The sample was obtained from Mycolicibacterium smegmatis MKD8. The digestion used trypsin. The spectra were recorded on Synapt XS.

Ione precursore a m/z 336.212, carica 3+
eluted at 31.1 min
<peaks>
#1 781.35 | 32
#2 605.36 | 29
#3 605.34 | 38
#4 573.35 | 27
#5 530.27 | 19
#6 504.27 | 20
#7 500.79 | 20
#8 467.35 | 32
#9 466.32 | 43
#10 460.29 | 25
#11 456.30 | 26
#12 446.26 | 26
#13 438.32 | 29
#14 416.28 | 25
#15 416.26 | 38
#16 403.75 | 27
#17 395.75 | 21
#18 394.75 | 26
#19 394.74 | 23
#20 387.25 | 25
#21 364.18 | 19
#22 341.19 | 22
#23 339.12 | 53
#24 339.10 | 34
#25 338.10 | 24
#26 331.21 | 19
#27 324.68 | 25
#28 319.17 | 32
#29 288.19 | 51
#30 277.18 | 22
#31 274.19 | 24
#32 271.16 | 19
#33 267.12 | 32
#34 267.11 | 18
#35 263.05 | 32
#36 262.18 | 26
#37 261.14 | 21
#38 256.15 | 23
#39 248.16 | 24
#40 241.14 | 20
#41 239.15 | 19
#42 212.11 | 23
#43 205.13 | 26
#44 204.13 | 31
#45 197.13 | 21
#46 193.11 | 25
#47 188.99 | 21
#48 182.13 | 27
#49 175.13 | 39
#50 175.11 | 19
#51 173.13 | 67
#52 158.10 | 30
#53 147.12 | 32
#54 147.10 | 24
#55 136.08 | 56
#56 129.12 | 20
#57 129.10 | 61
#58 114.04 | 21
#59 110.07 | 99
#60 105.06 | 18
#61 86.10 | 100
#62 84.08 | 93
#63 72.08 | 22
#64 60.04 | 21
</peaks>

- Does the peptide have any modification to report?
  Nope.

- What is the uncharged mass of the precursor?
  Evaluating 3 × (m/z − 1.00728) gives 1005.614 Da.

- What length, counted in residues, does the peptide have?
  Residues: 9.

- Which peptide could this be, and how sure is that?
  SLVRPLHGK (0.95)

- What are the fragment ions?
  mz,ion
204.13,y2
341.19,y3
403.75,y7(2+)
460.29,y8(2+)
456.30,b4
277.18,b5(2+)
60.04,a1
173.13,a2
72.08,imm V
86.10,imm L/I
110.07,imm H

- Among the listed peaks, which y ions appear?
  y2, y3, y7 and y8.

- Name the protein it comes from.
  Large ribosomal subunit protein uL2 (rplB, A0QSD4), residues 32 to 40.

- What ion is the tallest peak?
  The signal at m/z 86.10 corresponds to imm L/I, namely the immonium ion of leucine or isoleucine.

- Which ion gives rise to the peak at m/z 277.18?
  Ion b5(2+) is the peak at m/z 277.18: the first 5 residues (SLVRP), charge 2+.